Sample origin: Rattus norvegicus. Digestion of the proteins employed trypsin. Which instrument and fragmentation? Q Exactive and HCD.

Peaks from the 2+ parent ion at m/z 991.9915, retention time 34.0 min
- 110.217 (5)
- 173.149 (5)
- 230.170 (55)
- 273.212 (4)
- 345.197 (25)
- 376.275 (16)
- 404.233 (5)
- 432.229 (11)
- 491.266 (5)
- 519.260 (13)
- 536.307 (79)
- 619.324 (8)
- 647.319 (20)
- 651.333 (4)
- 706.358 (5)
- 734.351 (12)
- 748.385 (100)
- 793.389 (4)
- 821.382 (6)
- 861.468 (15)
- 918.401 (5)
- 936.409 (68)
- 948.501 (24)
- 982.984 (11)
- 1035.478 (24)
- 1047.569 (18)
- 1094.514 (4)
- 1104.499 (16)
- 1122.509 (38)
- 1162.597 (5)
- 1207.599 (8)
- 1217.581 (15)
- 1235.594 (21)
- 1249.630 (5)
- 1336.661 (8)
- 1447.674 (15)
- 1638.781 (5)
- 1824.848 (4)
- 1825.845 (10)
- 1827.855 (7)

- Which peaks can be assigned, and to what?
  230.17 intact tag; 345.20 b1; 376.28 y1; 404.23 a2; 432.23 b2; 491.27 a3; 519.26 b3; 536.31 y2; 619.32 a4; 647.32 b4; 651.33 y3; 706.36 a5; 734.35 b5; 748.39 y4; 793.39 a6; 821.38 b6; 861.47 y5; 918.40 b7-H2O; 936.41 b7; 948.50 y6; 982.98 p-H2O++; 1035.48 b8; 1047.57 y7; 1094.51 a9; 1104.50 b9-H2O; 1122.51 b9; 1162.60 y8; 1207.60 a10; 1217.58 b10-H2O; 1235.59 b10; 1249.63 y9; 1336.66 y10; 1447.67 b12; 1638.78 y13

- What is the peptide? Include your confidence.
  * [TMT6plex]-DSSQSSDVSLPDC[Carbamidomethyl]K[TMT6plex]: 0.99